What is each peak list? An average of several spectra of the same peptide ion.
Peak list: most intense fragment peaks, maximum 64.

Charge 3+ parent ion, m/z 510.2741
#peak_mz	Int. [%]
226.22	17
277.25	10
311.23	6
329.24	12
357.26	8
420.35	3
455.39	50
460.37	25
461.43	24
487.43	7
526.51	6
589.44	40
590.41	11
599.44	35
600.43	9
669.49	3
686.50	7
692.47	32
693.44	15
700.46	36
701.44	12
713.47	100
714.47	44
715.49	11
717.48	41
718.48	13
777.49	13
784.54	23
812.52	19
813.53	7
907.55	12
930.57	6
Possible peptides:
  RAVQSGNVQEAIEK (99%)
PTMs: none | Elemental formula: C63H109N21O23 | Calculated mass: 1527.8005 Da | Share of listed intensity explained: 74% | Bond coverage: 6 of 13
Peaks accounted for: 460.37 [y4], 589.44 [y5], 717.48 [y6], 930.57 [y8], 455.39 [b4], 599.44 [b6], 713.47 [b7], 357.26 [b7²⁺], 812.52 [b8], 700.46 [y6-NH3], 526.51 [b10-H2O²⁺], 784.54 [a8], 590.41 [y5 isotope], 600.43 [b6 isotope], 701.44 [y6-NH3 isotope], 714.47 [b7 isotope], 718.48 [y6 isotope], 813.53 [b8 isotope]

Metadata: Organism of origin: Zea mays. Fragmented by HCD. Expect fragment mass errors of up to 0.5 m/z.